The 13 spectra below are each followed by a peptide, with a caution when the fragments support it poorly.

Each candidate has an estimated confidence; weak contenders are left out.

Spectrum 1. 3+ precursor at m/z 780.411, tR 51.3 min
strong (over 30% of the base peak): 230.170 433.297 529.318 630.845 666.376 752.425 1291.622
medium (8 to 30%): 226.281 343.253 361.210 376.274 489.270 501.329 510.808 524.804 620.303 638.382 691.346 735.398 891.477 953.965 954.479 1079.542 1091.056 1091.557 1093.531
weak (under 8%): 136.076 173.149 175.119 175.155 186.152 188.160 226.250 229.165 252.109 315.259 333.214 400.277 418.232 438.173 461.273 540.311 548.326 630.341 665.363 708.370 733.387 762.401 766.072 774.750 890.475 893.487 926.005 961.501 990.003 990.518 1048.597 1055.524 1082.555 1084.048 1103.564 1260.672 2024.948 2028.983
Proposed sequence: unassigned

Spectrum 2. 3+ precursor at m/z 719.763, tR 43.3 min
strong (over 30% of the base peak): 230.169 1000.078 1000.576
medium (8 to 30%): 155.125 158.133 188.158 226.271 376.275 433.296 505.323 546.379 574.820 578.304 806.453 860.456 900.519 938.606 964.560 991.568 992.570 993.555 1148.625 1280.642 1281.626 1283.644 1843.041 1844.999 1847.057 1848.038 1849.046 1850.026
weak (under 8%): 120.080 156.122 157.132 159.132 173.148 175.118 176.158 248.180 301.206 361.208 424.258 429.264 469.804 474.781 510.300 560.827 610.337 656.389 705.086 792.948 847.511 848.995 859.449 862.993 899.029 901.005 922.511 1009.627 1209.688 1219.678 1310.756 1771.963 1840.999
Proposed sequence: not identified

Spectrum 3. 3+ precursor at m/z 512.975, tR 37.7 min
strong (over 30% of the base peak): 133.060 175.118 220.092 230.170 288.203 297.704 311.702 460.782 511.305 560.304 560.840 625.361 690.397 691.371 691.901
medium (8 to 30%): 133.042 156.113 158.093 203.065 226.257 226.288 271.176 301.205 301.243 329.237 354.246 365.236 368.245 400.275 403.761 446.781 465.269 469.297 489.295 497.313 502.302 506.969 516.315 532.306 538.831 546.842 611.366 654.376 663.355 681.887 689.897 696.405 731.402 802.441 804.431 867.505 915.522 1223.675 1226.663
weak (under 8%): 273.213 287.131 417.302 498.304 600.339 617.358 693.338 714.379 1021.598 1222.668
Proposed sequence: no confident match

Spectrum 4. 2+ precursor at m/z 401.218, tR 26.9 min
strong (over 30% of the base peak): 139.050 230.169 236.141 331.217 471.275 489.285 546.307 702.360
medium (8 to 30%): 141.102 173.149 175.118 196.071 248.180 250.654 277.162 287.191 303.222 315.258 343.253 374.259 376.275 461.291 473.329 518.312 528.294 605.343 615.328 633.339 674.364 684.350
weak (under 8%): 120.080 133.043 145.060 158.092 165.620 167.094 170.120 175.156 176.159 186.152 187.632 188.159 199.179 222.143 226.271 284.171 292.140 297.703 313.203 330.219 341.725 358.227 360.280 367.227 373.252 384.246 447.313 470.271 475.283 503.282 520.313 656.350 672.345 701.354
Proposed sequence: unidentified

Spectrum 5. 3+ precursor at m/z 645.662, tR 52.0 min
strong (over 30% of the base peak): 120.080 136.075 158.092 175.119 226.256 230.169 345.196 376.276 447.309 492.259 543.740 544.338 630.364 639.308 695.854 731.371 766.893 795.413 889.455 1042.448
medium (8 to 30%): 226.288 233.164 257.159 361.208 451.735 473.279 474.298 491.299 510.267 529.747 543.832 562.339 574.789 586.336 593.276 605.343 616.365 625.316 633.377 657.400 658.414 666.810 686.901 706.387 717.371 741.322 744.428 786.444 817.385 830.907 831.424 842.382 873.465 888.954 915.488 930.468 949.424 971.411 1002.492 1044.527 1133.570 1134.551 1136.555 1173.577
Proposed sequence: [+229.1629]-MYGC[+57.0215]TEAFLADAK[+229.1629]
Assignment confidence: 95%
Competing matches: nothing close
Fragment assignments:
| m/z | ion |
|---|---|
| 376.276 | y1 |
| 447.309 | y2 |
| 562.339 | y3 |
| 633.377 | y4 |
| 361.208 | b1 |
| 741.322 | b4 |
| 842.382 | b5 |
| 971.411 | b6 |
| 1042.448 | b7 |
| 120.080 | imm(F) |
| 136.075 | imm(Y) |
| 230.169 | tag ion |

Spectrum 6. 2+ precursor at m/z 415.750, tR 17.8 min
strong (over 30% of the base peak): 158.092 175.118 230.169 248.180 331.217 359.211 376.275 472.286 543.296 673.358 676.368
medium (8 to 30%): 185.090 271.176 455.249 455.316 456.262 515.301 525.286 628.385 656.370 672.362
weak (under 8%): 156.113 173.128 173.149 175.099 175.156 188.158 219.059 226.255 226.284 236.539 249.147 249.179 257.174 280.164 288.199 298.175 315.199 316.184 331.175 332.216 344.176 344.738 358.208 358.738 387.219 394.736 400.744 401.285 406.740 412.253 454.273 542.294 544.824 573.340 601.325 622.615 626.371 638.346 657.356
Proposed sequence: no peptide assigned

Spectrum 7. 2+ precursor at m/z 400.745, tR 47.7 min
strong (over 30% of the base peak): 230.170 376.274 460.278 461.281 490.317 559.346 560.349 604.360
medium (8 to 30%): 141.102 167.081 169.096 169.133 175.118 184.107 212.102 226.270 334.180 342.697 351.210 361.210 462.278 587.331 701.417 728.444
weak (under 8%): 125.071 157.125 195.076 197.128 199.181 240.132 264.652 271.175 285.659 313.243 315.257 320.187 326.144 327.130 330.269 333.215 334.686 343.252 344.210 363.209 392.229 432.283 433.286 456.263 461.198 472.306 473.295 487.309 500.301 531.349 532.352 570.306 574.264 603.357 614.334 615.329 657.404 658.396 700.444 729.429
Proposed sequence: no reliable match

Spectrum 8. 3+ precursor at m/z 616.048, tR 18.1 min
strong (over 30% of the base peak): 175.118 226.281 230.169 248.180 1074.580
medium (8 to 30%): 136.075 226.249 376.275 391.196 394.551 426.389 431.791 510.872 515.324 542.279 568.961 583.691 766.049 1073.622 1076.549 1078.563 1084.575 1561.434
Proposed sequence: none found

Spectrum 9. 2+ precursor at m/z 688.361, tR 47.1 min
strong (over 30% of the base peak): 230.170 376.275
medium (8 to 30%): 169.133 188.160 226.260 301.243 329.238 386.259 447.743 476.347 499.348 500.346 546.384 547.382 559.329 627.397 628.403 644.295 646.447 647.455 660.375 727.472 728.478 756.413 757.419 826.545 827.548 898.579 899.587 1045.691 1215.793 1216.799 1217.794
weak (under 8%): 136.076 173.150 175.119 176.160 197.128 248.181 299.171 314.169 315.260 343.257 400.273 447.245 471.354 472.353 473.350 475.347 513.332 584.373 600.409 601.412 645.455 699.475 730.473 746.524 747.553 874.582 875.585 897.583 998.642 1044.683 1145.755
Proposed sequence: [+42.0106]-SALEWYAHK[+229.1629]
Assignment confidence: 35%
Competing matches: nothing close
Fragment assignments:
| m/z | ion |
|---|---|
| 376.275 | y1 |
| 513.332 | y2 |
| 584.373 | y3 |
| 314.169 | b3 |
| 136.076 | imm(Y) |
| 230.170 | tag ion |

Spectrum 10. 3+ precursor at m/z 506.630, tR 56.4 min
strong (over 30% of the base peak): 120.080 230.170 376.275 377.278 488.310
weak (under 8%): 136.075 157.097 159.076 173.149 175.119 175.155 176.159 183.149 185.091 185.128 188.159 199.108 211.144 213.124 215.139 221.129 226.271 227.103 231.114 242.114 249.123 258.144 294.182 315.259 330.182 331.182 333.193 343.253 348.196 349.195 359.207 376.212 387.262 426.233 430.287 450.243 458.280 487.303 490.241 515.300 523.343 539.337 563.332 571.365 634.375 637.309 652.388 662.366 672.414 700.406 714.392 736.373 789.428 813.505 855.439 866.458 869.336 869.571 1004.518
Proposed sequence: [+229.1629]-DLGFFGIYK[+229.1629]
Assignment confidence: 65%
Competing matches: nothing close
Fragment assignments:
| m/z | ion |
|---|---|
| 376.275 | y1 |
| 539.337 | y2 |
| 458.280 | b2 |
| 515.300 | b3 |
| 662.366 | b4 |
| 866.458 | b6 |
| 430.287 | a2 |
| 487.303 | a3 |
| 634.375 | a4 |
| 120.080 | imm(F) |
| 136.075 | imm(Y) |
| 230.170 | tag ion |

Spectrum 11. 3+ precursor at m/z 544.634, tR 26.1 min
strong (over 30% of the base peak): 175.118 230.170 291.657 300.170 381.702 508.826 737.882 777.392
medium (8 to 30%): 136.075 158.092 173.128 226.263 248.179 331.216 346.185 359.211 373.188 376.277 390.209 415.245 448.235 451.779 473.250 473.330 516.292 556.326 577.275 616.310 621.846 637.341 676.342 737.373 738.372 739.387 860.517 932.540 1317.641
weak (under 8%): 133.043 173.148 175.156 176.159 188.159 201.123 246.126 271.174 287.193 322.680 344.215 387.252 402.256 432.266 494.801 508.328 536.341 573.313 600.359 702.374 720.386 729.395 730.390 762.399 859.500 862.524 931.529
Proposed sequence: no reliable match

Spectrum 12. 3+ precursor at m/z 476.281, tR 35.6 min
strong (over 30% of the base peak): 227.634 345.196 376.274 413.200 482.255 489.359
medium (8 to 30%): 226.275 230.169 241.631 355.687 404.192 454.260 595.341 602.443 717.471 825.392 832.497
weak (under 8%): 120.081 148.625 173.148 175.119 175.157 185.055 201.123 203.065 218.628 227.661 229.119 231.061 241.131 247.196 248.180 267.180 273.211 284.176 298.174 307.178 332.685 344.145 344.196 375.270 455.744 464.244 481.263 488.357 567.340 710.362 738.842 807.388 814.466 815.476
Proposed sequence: unidentified

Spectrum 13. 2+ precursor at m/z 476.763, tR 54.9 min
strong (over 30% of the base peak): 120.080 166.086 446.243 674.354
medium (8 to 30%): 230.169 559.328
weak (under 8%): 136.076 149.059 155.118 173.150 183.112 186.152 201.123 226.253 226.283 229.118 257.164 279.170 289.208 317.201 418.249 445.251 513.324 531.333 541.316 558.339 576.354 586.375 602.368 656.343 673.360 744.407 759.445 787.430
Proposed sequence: unidentified

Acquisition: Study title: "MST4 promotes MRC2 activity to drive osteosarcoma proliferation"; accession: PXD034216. Sample source (organism): Homo sapiens. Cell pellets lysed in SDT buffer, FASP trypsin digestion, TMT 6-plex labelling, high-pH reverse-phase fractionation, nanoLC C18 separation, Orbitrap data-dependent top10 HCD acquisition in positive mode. Digestion protease: trypsin. The instrument was Orbitrap Fusion, and the fragmentation method was HCD.